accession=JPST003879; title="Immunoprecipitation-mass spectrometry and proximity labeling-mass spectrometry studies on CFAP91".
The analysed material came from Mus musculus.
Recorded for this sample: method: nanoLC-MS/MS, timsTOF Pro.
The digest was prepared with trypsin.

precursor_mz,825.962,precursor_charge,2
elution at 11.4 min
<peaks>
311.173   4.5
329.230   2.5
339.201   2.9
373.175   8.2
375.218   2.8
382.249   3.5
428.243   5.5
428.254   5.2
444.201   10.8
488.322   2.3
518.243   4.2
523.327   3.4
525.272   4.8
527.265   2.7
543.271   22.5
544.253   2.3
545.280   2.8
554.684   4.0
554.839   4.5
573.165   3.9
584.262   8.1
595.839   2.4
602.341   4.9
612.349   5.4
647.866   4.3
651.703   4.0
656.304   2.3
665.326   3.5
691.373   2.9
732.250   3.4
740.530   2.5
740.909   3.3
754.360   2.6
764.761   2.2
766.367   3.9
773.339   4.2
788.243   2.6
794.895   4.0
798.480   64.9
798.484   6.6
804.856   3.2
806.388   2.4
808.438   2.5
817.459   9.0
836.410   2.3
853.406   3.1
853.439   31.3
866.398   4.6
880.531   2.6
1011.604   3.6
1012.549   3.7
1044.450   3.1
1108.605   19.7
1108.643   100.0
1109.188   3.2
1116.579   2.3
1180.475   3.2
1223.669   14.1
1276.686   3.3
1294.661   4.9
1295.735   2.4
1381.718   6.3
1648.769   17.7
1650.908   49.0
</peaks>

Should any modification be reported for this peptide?
The answer is no.

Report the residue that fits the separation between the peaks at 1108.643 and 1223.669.
The residue mass of aspartate (D) is 115.027, which matches the gap of 115.026.

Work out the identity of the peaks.
ion	m/z
y4+	488.32
y7+	798.48
y9+	1011.60
y10+	1108.64
y11+	1223.67
y11++	612.35
y12++	647.87
y13+	1381.72
y13++	691.37
y14++	740.91
b5+	428.25
b6+	543.27
b8+	754.36
b9+	853.44
b13+	1276.69
y8-NH3+	880.53
b4-H2O+	339.20
b6-H2O+	525.27
b9-NH3+	836.41
precursor-NH3++	817.46
precursor+	1650.91
internal PNV	311.17

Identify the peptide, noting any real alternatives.
VAVSADPNVPNVIVTR, high, 99%